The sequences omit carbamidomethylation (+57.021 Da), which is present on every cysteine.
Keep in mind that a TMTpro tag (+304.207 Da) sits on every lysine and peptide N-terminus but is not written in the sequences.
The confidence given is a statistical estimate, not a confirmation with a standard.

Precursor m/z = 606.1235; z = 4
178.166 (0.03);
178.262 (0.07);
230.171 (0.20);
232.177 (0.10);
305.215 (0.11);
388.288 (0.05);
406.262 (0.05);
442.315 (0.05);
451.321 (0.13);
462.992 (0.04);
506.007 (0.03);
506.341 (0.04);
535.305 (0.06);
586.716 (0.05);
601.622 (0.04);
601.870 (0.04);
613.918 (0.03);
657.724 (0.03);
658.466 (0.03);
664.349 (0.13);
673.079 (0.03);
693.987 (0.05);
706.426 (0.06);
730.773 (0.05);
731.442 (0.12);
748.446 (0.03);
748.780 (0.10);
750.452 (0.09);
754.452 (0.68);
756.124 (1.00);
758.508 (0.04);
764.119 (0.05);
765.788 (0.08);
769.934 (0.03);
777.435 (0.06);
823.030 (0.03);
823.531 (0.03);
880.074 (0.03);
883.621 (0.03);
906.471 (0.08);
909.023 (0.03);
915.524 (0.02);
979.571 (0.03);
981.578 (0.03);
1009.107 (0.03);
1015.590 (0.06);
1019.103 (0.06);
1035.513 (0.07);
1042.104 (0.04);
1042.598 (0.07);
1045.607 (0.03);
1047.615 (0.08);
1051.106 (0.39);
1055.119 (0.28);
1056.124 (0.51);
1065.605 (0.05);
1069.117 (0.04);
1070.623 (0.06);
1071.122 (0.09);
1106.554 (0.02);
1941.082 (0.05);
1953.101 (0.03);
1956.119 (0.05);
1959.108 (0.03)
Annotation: 451.321: y1 +K | 883.621: y2 +K | 442.315: y2++ | 658.466: y3++ +K | 693.987: y4++ +A | 462.992: y4+++ | 758.508: y5++ +E | 506.007: y5+++ | 823.030: y6++ +E | 586.716: y7+++ +L | 406.262: b1 +T | 535.305: b2 +E | 664.349: b3 +E | 777.435: b4 +L | 906.471: b5 +E | 1035.513: b6 +E | 1106.554: b7 +A | 769.934: b8++ +K | 657.724: b9+++ +K | 601.622: p-H2O++++ | 601.870: p-NH3++++ | 305.215: intact tag | 506.341: y5+++ M+1 | 823.531: y6++ M+1
Best candidate: TEELEEAKKK (99%)
Calculated monoisotopic mass: 2420.4633 Da | Precursor error: +0.7 ppm | Backbone bonds with an ion: 9 of 9 | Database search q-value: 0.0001 | Stretches of unproven order: none

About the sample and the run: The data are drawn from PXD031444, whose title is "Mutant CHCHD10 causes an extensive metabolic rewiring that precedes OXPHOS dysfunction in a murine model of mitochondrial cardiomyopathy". The specimen is from Mus musculus. Sample details: material: heart. The digestion used trypsin. Tandem mass spectra were obtained on Orbitrap Fusion Lumos by means of HCD fragmentation.